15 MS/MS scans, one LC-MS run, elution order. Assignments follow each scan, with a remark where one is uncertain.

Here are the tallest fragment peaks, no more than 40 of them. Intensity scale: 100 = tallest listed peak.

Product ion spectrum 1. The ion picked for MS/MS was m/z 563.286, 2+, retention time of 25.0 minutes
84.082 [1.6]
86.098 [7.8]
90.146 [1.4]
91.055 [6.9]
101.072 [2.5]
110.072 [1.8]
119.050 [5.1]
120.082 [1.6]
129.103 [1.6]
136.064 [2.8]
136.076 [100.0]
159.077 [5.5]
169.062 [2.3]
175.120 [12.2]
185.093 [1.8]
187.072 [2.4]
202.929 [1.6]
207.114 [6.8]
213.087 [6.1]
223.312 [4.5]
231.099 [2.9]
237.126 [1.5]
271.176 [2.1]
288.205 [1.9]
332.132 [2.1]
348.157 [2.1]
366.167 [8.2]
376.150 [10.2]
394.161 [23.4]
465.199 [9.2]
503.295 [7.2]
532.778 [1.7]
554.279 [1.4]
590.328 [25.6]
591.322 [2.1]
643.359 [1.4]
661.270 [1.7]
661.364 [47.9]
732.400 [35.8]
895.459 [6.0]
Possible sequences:
1. (+27.99)-TTYAASSQIR (0.85)
Protein: Small ribosomal subunit protein eS1 (RPS1, A0A8S8ZXF1)
Fragment ions:
- immonium Y, 136.076
- y6, 661.364
- y7, 732.400
- y5, 590.328
- b3, 394.161
- y1, 175.120
- b3-H2O, 376.150
- b4, 465.199
- a3, 366.167
- immonium L/I, 86.098
- y4, 503.295
- b2-H2O, 213.087
- y8, 895.459
- internal AS, 159.077
- b2, 231.099
- immonium Q, 101.072
- y2-NH3, 271.176
- y2, 288.205
- p-H2O++, 554.279
- y6-H2O, 643.359

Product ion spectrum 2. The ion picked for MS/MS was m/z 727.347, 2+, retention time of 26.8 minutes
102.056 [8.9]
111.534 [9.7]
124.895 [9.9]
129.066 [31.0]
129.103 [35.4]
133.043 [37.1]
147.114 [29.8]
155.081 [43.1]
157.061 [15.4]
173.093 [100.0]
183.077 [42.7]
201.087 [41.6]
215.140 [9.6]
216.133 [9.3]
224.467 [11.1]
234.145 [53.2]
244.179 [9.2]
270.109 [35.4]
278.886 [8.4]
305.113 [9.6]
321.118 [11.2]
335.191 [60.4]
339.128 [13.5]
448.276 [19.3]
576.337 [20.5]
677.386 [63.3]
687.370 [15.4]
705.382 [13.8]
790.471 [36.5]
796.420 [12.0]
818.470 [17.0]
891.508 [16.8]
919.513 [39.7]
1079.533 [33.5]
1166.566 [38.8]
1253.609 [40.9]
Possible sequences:
1. EASSC(+57.02)T(+27.99)LTQLTSK (0.60)
2. EASSC(+57.02)TLT(+27.99)QLTSK (0.25)
Too few site-determining ions to place the modification firmly.
Protein: Small ribosomal subunit protein eS1 (RPS1, A0A8S8ZXF1)
Fragment ions (first sequence):
- a2, 173.093
- y6, 677.386
- y3, 335.191
- y2, 234.145
- b2-H2O, 183.077
- b2, 201.087
- y11, 1253.609
- y8, 919.513
- y10, 1166.566
- immonium C(cam), 133.043
- y7, 790.471
- y1-H2O, 129.103
- b3-H2O, 270.109
- y9, 1079.533
- y1, 147.114
- y5, 576.337
- y4, 448.276
- internal LT, 215.140
- y2-H2O, 216.133
- a1, 102.056

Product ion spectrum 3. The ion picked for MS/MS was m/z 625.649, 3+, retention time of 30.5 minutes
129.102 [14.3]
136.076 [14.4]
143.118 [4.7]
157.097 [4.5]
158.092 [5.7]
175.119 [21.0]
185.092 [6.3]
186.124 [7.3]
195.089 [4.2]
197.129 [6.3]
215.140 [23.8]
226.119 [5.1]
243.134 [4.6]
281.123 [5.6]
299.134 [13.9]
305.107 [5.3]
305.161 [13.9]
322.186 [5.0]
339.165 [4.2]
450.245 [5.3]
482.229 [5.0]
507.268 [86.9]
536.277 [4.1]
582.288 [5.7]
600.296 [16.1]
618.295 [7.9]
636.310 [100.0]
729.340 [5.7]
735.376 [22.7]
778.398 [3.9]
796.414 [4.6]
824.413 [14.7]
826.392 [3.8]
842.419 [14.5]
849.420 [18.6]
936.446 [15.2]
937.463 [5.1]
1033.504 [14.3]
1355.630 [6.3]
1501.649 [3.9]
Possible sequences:
1. EINKS(+27.99)ELPSNVEGGAFR (0.80)
2. (+27.99)-EINKSELPSNVEGGAFR (0.05)
Too few site-determining ions to place the modification firmly.
Protein: 60S ribosomal protein L13 (SMACR_12601, A0A8S8ZXY5)
Fragment ions (first sequence):
- y6, 636.310
- y5, 507.268
- a2, 215.140
- y7, 735.376
- y1, 175.119
- y8, 849.420
- b5, 600.296
- y9, 936.446
- b7-H2O, 824.413
- b7, 842.419
- y10, 1033.504
- y2-NH3, 305.161
- internal PSN, 299.134
- y6-H2O, 618.295
- internal PS, 185.092
- b6, 729.340
- b5-H2O, 582.288
- y1-NH3, 158.092
- internal PSN-H2O, 281.123
- y4, 450.245
- y2, 322.186
- b2, 243.134
- internal PS-CO, 157.097
- b3-H2O, 339.165

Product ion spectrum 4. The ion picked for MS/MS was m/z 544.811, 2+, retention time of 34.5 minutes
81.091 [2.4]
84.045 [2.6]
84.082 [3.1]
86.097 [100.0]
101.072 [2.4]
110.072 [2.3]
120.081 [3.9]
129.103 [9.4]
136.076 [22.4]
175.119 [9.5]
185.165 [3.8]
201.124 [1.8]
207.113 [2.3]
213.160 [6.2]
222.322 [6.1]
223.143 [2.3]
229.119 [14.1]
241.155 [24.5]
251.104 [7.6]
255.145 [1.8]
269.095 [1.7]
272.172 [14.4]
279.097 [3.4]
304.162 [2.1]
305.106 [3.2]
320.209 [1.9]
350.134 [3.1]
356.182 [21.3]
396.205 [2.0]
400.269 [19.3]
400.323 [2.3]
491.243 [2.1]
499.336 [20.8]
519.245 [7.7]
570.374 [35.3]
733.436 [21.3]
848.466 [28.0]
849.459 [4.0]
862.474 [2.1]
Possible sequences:
1. (+27.99)-VIDYAVKPR (0.90)
Protein: Probable electron transfer flavoprotein subunit beta (SMACR_04787, A0A8S9A5B2)
Fragment ions:
- immonium L/I, 86.097
- y5, 570.374
- y7, 848.466
- b2, 241.155
- immonium Y, 136.076
- y6, 733.436
- b3, 356.182
- y4, 499.336
- y3, 400.269
- y2, 272.172
- internal ID, 229.119
- y1, 175.119
- b4, 519.245
- internal DY-CO, 251.104
- a2, 213.160
- internal DY, 279.097
- immonium K-NH3, 84.082
- internal DYA, 350.134
- b2-H2O, 223.143
- y2-NH3, 255.145
- internal ID-CO, 201.124

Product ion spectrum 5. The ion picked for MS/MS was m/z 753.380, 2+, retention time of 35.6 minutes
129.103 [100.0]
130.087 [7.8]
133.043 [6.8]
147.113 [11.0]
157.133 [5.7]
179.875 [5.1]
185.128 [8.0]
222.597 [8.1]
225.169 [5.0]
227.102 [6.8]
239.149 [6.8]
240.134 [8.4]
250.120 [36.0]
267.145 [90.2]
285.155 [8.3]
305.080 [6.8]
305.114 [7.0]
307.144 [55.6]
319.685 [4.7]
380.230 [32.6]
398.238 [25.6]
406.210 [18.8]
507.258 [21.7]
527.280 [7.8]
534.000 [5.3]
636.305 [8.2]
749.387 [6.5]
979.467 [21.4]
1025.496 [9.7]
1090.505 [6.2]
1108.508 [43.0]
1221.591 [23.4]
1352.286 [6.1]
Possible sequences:
1. (+27.99)-QKIETELETVC(+57.02)K (0.90)
Protein: 14-3-3 domain-containing protein (SMACR_04577, A0A8S9A2I6)
Fragment ions:
- y1-H2O, 129.103
- b2-H2O, 267.145
- y2, 307.144
- y9, 1108.508
- b3-H2O, 380.230
- b3, 398.238
- y10, 1221.591
- y4, 507.258
- y8, 979.467
- y3, 406.210
- y1, 147.113
- b2, 285.155
- y5, 636.305
- y1-NH3, 130.087
- b4, 527.280
- immonium C(cam), 133.043
- y6, 749.387
- y9-H2O, 1090.505

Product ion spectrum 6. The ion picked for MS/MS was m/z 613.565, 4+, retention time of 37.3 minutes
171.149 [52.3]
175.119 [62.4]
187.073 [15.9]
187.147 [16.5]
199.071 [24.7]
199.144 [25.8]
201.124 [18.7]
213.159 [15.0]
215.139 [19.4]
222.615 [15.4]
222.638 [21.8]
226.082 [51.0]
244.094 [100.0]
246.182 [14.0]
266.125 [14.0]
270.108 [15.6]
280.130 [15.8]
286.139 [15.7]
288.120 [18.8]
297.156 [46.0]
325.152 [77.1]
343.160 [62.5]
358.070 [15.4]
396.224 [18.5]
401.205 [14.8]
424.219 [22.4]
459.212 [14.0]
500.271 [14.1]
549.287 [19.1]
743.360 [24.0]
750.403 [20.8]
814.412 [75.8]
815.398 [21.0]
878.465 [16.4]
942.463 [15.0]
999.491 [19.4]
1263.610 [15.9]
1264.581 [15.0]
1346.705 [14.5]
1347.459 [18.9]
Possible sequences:
1. ENVVVADTLVFPSHQAGAGVM(+15.99)HR isolated at M+1 (0.90)
Protein: Oxidoreductase (SMACR_03789, A0A8S9A365)
Fragment ions:
- b2, 244.094
- b3-H2O, 325.152
- y8, 814.412
- b3, 343.160
- y1, 175.119
- internal VV-CO, 171.149
- b2-H2O, 226.082
- internal VV, 199.144
- y7, 743.360
- b4-H2O, 424.219
- y8-CH4SO, 750.403
- internal TL, 215.139
- internal ADT, 288.120
- internal TL-CO, 187.147
- y9-CH4SO, 878.465
- y12, 1263.610
- internal AD, 187.073
- internal VAD, 286.139
- internal ADT-H2O, 270.108
- internal LV, 213.159
- y9, 942.463
- internal ADTL, 401.205
- internal HQ, 266.125
- y3, 459.212

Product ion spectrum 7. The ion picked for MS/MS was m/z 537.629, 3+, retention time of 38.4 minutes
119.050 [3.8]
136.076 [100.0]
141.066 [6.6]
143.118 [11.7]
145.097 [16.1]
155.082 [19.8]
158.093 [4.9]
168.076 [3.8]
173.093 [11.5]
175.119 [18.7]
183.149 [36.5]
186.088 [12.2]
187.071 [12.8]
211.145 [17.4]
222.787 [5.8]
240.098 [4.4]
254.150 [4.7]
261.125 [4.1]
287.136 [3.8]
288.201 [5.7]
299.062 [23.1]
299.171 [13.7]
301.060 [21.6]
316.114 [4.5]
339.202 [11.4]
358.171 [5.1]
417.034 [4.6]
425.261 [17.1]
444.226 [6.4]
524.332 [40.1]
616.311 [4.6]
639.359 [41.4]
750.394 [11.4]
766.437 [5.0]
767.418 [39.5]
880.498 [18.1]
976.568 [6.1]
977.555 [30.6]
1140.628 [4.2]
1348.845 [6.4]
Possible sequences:
1. ATQGIYPLQN(+0.98)VHIR (0.99)
Protein: Small ribosomal subunit protein eS1 (RPS1, A0A8S8ZXF1)
Fragment ions:
- immonium Y, 136.076
- y5, 639.359
- y4, 524.332
- y6, 767.418
- internal PL-CO, 183.149
- y8, 977.555
- b2-H2O, 155.082
- y1, 175.119
- y7, 880.498
- internal PL, 211.145
- y3, 425.261
- a2, 145.097
- internal QGI, 299.171
- internal QG, 186.088
- b2, 173.093
- y6-NH3, 750.394
- internal PLQ, 339.202
- y2, 288.201
- b4, 358.171
- y1-NH3, 158.093
- b6-H2O, 616.311
- y9, 1140.628
- internal YP, 261.125
- internal TQG, 287.136

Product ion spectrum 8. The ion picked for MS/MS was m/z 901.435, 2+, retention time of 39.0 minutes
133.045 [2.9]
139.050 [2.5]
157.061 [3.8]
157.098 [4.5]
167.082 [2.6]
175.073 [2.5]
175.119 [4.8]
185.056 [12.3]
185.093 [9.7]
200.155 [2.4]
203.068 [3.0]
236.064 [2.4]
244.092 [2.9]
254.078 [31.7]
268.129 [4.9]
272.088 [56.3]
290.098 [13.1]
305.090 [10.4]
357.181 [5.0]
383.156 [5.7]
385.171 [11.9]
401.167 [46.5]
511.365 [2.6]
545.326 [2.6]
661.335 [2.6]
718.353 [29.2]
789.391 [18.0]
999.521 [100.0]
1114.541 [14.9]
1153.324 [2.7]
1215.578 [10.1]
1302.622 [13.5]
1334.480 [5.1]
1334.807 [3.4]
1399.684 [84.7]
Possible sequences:
1. DSSLPSTDPLAGTNAAER (0.99)
Protein: Chalcone isomerase domain-containing protein (SMACR_03921, A0A8S8ZZH1)
Fragment ions:
- y10, 999.521
- y14, 1399.684
- b3-H2O, 272.088
- internal PSTD, 401.167
- y7, 718.353
- y8, 789.391
- y11, 1114.541
- y13, 1302.622
- b3, 290.098
- b2-H2O, 185.056
- b4-H2O, 385.171
- y12, 1215.578
- internal PS, 185.093
- y3-H2O, 357.181
- y1, 175.119
- internal PS-CO, 157.098
- b2, 203.068
- y6, 661.335
- internal PS-H2O, 167.082
- a2, 175.073

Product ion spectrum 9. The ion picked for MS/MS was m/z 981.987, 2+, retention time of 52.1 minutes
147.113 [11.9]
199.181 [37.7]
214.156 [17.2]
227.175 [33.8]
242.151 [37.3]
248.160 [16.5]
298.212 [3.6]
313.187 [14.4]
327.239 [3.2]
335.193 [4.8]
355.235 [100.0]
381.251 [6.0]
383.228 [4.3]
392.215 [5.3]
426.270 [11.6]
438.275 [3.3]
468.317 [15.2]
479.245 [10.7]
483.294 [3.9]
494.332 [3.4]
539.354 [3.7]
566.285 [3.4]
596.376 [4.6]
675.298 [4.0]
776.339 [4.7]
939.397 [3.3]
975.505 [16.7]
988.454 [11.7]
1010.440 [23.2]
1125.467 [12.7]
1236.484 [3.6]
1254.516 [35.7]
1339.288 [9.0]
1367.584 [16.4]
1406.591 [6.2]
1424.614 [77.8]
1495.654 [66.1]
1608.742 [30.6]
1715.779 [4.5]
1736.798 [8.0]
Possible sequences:
1. LLQLAGIEDAYTSSSGSTK plus a sodium ion in place of a proton (+21.982 Da), site not determined (0.90)
Protein: Small ribosomal subunit protein uS5 (SMACR_07419, A0A8S8ZMB3)
Fragment ions:
- b3, 355.235
- y14, 1424.614
- y15, 1495.654
- a2, 199.181
- internal LQ, 242.151
- y12, 1254.516
- b2, 227.175
- y16, 1608.742
- internal LQ-CO, 214.156
- b9, 975.505
- y2, 248.160
- y13, 1367.584
- b4, 468.317
- internal QLA, 313.187
- y11, 1125.467
- y1, 147.113
- y10, 988.454
- internal LQLA, 426.270
- y5, 479.245
- y17, 1736.798
- y14-H2O, 1406.591
- y4, 392.215
- y3, 335.193
- b6, 596.376
- b17, 1715.779
- y13-H2O++, 675.298
- b5, 539.354
- y12-H2O, 1236.484
- y6, 566.285
- a3, 327.239

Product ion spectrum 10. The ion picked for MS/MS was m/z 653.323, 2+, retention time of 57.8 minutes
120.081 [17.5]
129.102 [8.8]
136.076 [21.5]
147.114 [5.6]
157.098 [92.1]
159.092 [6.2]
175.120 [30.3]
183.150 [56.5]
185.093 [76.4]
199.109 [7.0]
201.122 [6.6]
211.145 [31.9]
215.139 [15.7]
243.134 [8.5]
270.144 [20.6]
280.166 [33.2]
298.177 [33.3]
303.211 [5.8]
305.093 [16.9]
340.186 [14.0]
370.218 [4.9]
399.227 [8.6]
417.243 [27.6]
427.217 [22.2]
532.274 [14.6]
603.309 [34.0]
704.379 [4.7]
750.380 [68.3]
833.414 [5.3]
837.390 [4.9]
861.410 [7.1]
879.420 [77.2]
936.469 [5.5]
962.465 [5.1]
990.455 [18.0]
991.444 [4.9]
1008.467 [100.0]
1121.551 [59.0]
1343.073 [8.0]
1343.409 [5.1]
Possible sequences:
1. SPLEEFADT(+27.99)LR (0.90)
Protein: Small ribosomal subunit protein uS5 (SMACR_07419, A0A8S8ZMB3)
Fragment ions:
- y8, 1008.467
- a2, 157.098
- y7, 879.420
- b2, 185.093
- y6, 750.380
- y9, 1121.551
- internal PL-CO, 183.150
- y5, 603.309
- b3, 298.177
- b3-H2O, 280.166
- internal PL, 211.145
- y1, 175.120
- y3, 417.243
- b4, 427.217
- y8-H2O, 990.455
- immonium F, 120.081
- internal LE-CO, 215.139
- y4, 532.274
- internal PLE, 340.186
- a4, 399.227
- internal LE, 243.134
- y7-H2O, 861.410
- y8-NH3, 991.444

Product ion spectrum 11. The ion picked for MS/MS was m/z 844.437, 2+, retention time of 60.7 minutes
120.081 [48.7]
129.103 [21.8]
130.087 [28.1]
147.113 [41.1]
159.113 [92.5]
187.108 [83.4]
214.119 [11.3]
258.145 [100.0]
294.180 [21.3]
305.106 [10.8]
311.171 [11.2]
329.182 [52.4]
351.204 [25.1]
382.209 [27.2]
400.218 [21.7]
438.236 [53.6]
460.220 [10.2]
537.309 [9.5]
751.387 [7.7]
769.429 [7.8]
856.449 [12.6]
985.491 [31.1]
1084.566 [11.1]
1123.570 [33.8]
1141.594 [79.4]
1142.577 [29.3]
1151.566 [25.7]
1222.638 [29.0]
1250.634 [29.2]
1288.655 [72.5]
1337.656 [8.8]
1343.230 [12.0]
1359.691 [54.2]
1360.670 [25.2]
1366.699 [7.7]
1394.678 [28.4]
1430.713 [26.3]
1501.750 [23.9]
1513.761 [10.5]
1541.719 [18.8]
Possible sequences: no peptide assigned

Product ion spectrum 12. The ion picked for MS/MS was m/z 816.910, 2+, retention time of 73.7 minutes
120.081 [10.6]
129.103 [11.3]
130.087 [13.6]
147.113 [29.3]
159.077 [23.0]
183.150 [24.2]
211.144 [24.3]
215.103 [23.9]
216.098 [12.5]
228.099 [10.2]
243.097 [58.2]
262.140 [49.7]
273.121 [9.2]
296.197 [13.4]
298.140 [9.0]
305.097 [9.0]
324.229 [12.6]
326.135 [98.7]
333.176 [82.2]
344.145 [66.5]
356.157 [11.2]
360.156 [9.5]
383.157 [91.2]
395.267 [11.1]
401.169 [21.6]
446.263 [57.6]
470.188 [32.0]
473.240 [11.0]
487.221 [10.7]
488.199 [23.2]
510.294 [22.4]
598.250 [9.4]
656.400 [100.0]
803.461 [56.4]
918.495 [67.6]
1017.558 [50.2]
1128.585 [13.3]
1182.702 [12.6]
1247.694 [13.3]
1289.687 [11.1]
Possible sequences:
1. (+27.99)-DVTGSQVDFPIIADK (0.90)
Protein: Thioredoxin domain-containing protein (SMACR_07435, A0A8S8ZLW2)
Fragment ions:
- y6, 656.400
- b3-H2O, 326.135
- b4-H2O, 383.157
- y3, 333.176
- y8, 918.495
- b3, 344.145
- b2, 243.097
- y4, 446.263
- y7, 803.461
- y9, 1017.558
- y2, 262.140
- b5-H2O, 470.188
- y1, 147.113
- internal PI, 211.144
- internal PI-CO, 183.150
- a2, 215.103
- b5, 488.199
- internal TG, 159.077
- internal PIIAD, 510.294
- b4, 401.169
- y1-NH3, 130.087
- y10-NH3, 1128.585
- internal PII, 324.229
- internal SQ, 216.098
- y1-H2O, 129.103
- y12, 1289.687
- internal PIIA, 395.267
- internal DFPI, 473.240
- immonium F, 120.081
- internal DFP, 360.156
- b6-H2O, 598.250
- internal GSQ, 273.121

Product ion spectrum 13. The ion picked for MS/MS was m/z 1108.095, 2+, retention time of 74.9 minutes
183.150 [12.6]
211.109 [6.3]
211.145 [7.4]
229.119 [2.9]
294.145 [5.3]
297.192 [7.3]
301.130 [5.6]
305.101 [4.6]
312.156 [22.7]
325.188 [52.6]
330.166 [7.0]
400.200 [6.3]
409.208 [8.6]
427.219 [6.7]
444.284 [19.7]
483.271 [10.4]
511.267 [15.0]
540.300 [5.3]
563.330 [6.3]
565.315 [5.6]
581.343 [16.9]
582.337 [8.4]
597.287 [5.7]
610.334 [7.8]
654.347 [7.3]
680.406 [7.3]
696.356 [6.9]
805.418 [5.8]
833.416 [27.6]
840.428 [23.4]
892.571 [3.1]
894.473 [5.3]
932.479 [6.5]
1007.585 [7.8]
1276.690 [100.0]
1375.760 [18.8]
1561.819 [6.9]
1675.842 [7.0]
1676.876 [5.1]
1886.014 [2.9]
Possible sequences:
1. (+27.99)-VTTPINWVPGDDVIVHPSIK (0.90)
Protein: Thioredoxin domain-containing protein (SMACR_07435, A0A8S8ZLW2)
Fragment ions:
- y12, 1276.690
- internal PIN, 325.188
- b7, 840.428
- b3-H2O, 312.156
- y4, 444.284
- y13, 1375.760
- y5, 581.343
- internal PINW, 511.267
- internal PI-CO, 183.150
- b4-H2O, 409.208
- y9, 1007.585
- internal PINWV, 610.334
- internal PI, 211.145
- y6, 680.406
- b6, 654.347
- b3, 330.166
- y14, 1561.819
- b4, 427.219
- internal NWV, 400.200
- y5-H2O, 563.330
- b2-H2O, 211.109
- internal PGDDVI, 597.287
- internal NW, 301.130
- b5, 540.300
- y8, 892.571
- y17, 1886.014
- b2, 229.119

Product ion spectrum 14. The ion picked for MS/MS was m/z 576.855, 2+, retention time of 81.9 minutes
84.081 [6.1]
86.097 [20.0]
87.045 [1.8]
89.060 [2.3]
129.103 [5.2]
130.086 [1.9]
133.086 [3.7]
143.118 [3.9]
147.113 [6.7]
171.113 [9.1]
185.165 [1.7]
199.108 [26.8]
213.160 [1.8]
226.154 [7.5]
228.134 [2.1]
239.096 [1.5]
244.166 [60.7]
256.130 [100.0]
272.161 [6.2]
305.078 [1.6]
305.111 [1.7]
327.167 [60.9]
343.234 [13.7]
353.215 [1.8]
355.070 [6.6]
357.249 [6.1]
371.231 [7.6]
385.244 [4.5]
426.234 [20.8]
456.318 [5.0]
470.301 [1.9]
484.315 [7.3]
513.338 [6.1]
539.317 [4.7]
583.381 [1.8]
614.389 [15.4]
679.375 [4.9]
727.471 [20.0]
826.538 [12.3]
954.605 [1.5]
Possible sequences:
1. (+27.99)-GLGAVLTGIVPK (0.90)
Protein: Succinate-fumarate transporter (SMACR_08829, A0A8S8ZHU6)
Fragment ions:
- b3, 256.130
- b4, 327.167
- y2, 244.166
- b2, 199.108
- b5, 426.234
- immonium L/I, 86.097
- y7, 727.471
- y6, 614.389
- y3, 343.234
- y8, 826.538
- a2, 171.113
- internal VLTG, 371.231
- y2-H2O, 226.154
- y1, 147.113
- internal LTG, 272.161
- y5, 513.338
- immonium K-NH3, 84.081
- y1-H2O, 129.103
- y4, 456.318
- b8-H2O, 679.375
- b6, 539.317
- internal AVLT, 385.244
- a3, 228.134
- y1-NH3, 130.086
- internal VL, 213.160
- internal VL-CO, 185.165
- y10, 954.605

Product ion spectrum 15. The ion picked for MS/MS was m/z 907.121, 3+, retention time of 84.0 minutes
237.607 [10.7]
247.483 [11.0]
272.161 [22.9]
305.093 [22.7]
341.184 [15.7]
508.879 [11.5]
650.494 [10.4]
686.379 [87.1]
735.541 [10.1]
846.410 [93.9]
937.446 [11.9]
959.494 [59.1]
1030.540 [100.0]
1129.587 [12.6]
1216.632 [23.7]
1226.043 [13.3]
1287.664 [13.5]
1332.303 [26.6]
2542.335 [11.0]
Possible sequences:
1. TAVYSVSAASAEFFASVALC(+57.02)PLEATR isolated at M+1 (0.90)
Protein: Mitochondrial phosphate carrier protein (SMACR_01187, A0A8S8ZVT5)
Fragment ions:
- y9, 1030.540
- y7, 846.410
- y6, 686.379
- y8, 959.494
- y11, 1216.632
- b3, 272.161
- y12, 1287.664
- y10, 1129.587
- b10, 937.446

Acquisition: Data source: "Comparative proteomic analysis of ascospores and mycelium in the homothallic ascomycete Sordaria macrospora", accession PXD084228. Sample: Sordaria macrospora. Protein cleavage by trypsin. Setup: Q Exactive HF, HCD.